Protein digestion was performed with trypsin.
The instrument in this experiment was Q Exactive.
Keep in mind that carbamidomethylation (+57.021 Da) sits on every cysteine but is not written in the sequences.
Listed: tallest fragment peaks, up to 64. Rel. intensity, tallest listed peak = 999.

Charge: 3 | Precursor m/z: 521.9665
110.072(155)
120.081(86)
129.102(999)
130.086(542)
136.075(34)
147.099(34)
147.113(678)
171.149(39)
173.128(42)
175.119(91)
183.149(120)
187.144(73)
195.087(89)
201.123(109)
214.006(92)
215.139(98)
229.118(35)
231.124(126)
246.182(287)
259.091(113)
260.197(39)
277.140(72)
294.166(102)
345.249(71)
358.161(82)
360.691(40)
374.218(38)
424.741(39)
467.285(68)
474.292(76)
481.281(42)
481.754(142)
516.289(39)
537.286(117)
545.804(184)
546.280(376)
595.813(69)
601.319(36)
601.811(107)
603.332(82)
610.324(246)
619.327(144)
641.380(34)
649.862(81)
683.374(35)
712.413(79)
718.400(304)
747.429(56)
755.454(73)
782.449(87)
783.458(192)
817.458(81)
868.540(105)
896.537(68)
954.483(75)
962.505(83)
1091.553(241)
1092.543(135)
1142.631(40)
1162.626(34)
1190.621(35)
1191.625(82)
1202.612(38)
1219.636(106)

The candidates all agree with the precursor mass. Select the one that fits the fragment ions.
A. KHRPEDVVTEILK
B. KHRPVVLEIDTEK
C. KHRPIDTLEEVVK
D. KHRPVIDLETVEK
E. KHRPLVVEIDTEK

C; KHRPIDTLEEVVK. Matched fragment ions of the b and y series: 7 for A, 4 for B, 17 for C, 4 for D and 4 for E.

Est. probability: 99%
Marked peaks:
m/z 110.072: Imm-H
m/z 129.102: y1-H2O
m/z 130.086: y1-NH3
m/z 147.113: y1
m/z 173.128: y3^2
m/z 187.144: internal TL-CO
m/z 201.123: internal ID-CO
m/z 215.139: internal TL
m/z 229.118: internal ID
m/z 246.182: y2
m/z 259.091: internal EE
m/z 294.166: internal HR
m/z 345.249: y3
m/z 358.161: internal EEV
m/z 374.218: b6^2
m/z 424.741: b7^2
m/z 474.292: y4
m/z 481.281: b8^2
m/z 516.289: precursor-NH3^3
m/z 537.286: b9-NH3^2
m/z 545.804: b9^2
m/z 601.319: b10-H2O^2
m/z 601.811: b10-NH3^2
m/z 603.332: y5
m/z 610.324: b10^2
m/z 649.862: y11^2
m/z 718.400: y12^2
m/z 747.429: b6
m/z 782.449: precursor^2
m/z 817.458: y7
m/z 1142.631: y10
m/z 1202.612: b10-NH3
m/z 1219.636: b10